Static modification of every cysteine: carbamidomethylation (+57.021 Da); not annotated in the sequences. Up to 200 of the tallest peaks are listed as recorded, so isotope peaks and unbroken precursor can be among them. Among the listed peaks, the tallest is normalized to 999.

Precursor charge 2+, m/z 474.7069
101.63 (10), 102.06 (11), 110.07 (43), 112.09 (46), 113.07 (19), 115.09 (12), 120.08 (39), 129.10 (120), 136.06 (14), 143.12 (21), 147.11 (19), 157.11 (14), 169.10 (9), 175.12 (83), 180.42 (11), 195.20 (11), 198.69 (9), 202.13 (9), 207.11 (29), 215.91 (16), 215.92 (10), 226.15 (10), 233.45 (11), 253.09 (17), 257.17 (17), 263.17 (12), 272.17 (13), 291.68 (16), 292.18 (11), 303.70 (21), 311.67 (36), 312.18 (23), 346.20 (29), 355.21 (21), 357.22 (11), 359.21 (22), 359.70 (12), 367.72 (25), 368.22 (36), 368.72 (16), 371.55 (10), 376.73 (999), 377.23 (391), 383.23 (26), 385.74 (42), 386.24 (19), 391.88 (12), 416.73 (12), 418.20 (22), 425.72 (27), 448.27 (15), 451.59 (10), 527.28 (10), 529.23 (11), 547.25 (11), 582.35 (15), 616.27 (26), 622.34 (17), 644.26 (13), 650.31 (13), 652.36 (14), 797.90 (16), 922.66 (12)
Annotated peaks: no ion series assigned
Proposed peptide: not identified
Precursor neutral mass: 947.399 Da

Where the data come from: Species sampled: Homo sapiens. Sample conditions: material: cultured cells (cell line). Instrument for these spectra: Q Exactive HF.